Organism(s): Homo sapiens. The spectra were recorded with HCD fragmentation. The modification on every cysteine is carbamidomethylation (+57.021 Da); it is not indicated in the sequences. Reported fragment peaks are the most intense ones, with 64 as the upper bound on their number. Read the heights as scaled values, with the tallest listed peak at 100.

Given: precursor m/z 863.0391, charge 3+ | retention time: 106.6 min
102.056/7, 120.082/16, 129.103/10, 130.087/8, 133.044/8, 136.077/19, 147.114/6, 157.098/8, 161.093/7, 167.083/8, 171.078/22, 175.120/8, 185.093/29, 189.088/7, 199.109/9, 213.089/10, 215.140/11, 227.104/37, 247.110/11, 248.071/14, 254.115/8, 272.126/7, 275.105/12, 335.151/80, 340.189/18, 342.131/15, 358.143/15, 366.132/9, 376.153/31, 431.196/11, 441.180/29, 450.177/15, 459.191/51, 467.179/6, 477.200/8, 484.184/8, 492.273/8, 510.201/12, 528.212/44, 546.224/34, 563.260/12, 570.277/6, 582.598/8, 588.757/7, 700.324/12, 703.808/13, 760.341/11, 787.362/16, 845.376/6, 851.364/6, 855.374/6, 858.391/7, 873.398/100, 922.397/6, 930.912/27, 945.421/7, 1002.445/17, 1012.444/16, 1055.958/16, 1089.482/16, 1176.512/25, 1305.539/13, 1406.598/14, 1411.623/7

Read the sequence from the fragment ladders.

The precursor has m/z 863.0391 and charge 3+, which gives a neutral mass of 2586.095 Da.

y ions: C-terminus first, starting mass water plus a proton (19.018):
y1 175.120: +156.102 = R
y2 335.151: +160.031 = C(+57.02)
y3 450.177: +115.026 = D
y4 563.260: +113.083 = L/I
y5 700.324: +137.064 = H
y6 787.362: +87.038 = S
y7 858.391: +71.029 = A
y8 945.421: +87.030 = S
y9 1002.445: +57.024 = G
y10 1089.482: +87.037 = S
y11 1176.512: +87.030 = S
y12 1305.539: +129.027 = E
y13 1406.598: +101.059 = T
Remaining mass between the last y ion and MH+: 1180.50 = an unresolved gap

b series (read from the N-terminus; start 1.007, a proton):
b? 275.105: +274.098 = an unresolved gap
b? 376.153: +101.048 = T
b? 477.200: +101.047 = T

The complement of y 1406.598 lies 704.31 from b 477.200: an unresolved gap

These steps get as far as [274.098 Da]TT[704.31 Da]TESSGSASHLDCR, leaving the gaps open. L = Leu or Ile.

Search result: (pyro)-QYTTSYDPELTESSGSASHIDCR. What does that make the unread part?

(pyro)-QY weighs 274.095, for the gap of 274.098.
SYDPEL weighs 704.302, for the gap of 704.31.
Its calculated mass is 2586.082 Da, and the precursor gives 2586.095.

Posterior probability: 0.99
Fragment ions: 102.06 E immonium, 133.04 C(cam) immonium, 136.08 Y immonium, 161.09 internal TS-CO, 171.08 internal TS-H2O, 175.12 y1+, 185.09 internal DP-CO, 189.09 internal TS, 199.11 internal PE-CO, 213.09 internal DP, 215.14 internal LT, 227.10 internal PE, 247.11 a2+, 275.11 b2+, 335.15 y2+, 340.19 internal PEL, 342.13 internal DPE, 358.14 b3-H2O+, 366.13 internal SYD, 376.15 b3+, 450.18 y3+, 459.19 b4-H2O+, 467.18 internal TSYD, 477.20 b4+, 546.22 b5-H2O+, 563.26 y4+, 570.28 internal PELTE, 588.76 y11++, 700.32 y5+, 703.81 y13++, 760.34 y14++, 787.36 y6+, 858.39 y7+, 873.40 y16++, 922.40 y17-NH3++, 930.91 y17++, 945.42 y8+, 1002.45 y9+, 1012.44 y18++, 1055.96 y19++, 1089.48 y10+, 1176.51 y11+, 1305.54 y12+, 1406.60 y13+